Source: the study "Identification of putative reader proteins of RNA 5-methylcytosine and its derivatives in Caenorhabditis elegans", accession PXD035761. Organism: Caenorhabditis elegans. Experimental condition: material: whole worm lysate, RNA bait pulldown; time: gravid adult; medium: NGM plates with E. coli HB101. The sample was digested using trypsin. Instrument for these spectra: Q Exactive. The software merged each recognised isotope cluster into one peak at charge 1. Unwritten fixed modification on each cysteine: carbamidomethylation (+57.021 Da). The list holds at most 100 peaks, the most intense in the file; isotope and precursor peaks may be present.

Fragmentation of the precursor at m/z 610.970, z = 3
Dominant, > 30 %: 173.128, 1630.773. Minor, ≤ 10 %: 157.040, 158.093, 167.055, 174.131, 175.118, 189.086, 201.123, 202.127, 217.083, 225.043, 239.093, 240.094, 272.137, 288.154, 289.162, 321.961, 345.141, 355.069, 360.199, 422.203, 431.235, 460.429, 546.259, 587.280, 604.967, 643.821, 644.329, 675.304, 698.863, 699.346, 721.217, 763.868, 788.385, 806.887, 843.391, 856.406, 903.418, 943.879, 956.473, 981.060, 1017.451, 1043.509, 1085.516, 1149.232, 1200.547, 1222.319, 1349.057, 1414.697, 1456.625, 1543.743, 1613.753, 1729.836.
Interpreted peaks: y1 at 175.118 | y2 at 289.162 | y3 at 360.199 | y4 at 431.235 | y5 at 546.259 | y6 at 675.304 | y7 at 788.385 | y8 at 903.418 | y9 at 1017.451 | y10++ at 587.280 | y11++ at 643.821 | y12 at 1414.697 | y13 at 1543.743 | y14 at 1630.773 | y15 at 1729.836 | b2 at 201.123 | b3 at 288.154 | b9 at 1043.509 | y1-NH3 at 158.093 | y2-NH3 at 272.137 | y12-NH3++ at 699.346 | y13-NH3++ at 763.868 | y14-NH3 at 1613.753 | y14-H2O++ at 806.887 | a2 at 173.128 | precursor-H2O+++ at 604.967 | int(SE-CO) at 189.086 | int(SE) at 217.083 | int(SEQ) at 345.141 | a2 M+1 at 174.131 | b2 M+1 at 202.127 | y11++ M+1 at 644.329
Best match: TVSEQLRNDLEDAANR (confidence 0.99)
Modified residues: none; Calculated mass: 1829.8868 Da; Share of listed intensity explained: 92%; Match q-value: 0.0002; Protein's organism: Caenorhabditis elegans; Measured neutral mass: 1829.888 Da